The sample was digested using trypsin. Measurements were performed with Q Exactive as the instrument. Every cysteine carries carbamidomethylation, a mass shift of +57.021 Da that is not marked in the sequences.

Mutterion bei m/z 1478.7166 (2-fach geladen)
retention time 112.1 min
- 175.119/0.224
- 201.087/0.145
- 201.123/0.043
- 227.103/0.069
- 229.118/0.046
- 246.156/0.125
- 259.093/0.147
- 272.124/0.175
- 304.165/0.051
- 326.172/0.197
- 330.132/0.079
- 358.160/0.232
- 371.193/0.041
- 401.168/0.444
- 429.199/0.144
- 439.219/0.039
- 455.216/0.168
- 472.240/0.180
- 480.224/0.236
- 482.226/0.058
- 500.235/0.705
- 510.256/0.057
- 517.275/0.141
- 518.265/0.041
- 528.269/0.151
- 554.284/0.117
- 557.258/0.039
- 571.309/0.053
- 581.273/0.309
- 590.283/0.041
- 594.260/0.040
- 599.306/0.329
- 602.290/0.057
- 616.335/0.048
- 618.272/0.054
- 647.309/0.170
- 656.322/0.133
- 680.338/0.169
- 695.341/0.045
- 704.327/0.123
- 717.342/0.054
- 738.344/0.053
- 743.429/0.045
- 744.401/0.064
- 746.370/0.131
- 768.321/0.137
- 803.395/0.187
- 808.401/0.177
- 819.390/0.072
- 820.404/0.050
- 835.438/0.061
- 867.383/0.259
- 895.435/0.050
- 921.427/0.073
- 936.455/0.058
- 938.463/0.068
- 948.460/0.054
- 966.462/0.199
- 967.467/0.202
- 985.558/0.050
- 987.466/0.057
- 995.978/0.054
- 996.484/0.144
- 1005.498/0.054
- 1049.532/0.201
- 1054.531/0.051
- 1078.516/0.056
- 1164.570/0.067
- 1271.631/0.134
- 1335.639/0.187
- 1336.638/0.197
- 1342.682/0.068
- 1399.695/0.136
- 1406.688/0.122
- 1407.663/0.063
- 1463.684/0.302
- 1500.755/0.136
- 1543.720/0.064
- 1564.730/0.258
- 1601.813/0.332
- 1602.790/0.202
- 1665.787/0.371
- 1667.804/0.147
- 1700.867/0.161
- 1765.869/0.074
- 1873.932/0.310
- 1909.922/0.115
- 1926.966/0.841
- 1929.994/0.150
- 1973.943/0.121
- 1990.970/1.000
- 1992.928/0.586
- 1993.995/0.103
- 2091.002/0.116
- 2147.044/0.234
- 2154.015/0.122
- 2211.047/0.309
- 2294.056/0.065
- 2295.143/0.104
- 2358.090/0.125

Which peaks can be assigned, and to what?
175.119 [y1 +R] | 246.156 [y2 +A] | 480.224 [y4 +SM(+15.99)] | 581.273 [y5 +T] | 680.338 [y6 +V] | 808.401 [y7 +Q] | 936.455 [y8 +Q] | 1049.532 [y9 +L] | 1164.570 [y10 +D] | 1335.639 [y12 +GN] | 1406.688 [y13 +A] | 1463.684 [y14 +G] | 1564.730 [y15 +T] | 1665.787 [y16 +T] | 1990.970 [y19 +PEV] | 995.978 [y19++] | 2154.015 [y20 +Y] | 2211.047 [y21 +G] | 2358.090 [y22 +F] | 1407.663 [y26++] | 272.124 [b3 +AAE] | 401.168 [b4 +E] | 500.235 [b5 +V] | 599.306 [b6 +V] | 746.370 [b7 +F] | 803.395 [b8 +G] | 966.462 [b9 +Y] | 517.275 [y5-CH4SO] | 744.401 [y7-CH4SO] | 1271.631 [y12-CH4SO] | 1399.695 [y14-CH4SO] | 1700.867 [y17-CH4SO] | 938.463 [y18-H2O++] | 1973.943 [y19-NH3] | 987.466 [y19-NH3++] | 2147.044 [y21-CH4SO] | 482.226 [b5-H2O] | 948.460 [b9-H2O] | 472.240 [a5] | 571.309 [a6] | 201.087 [internal-AE] | 201.123 [internal-VT] | 227.103 [internal-PE] | 229.118 [internal-EV] | 259.093 [internal-EE] | 304.165 [internal-VFG] | 326.172 [internal-PEV] | 330.132 [internal-AEE] | 358.160 [internal-EEV] | 429.199 [internal-AEEV] | 528.269 [internal-PEVTT] | 967.467 [b9 isotope] | 1336.638 [y12 isotope]

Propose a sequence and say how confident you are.
AAEEVVFGYPEVTTGAGNDLQQVTSM(+15.99)AR
Reliability: confident

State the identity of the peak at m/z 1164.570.
It is y10 at m/z 1164.570: the last 10 residues (DLQQVTSMAR), charge 1+.

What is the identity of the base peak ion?
m/z 1990.970 is assigned as y19, that is, the last 19 residues (PEVTTGAGNDLQQVTSMAR), charge 1+.

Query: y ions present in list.
y1, y2, y4, y5, y6, y7, y8, y9, y10, y12, y13, y14, y15, y16, y19, y20, y21, y22 and y26.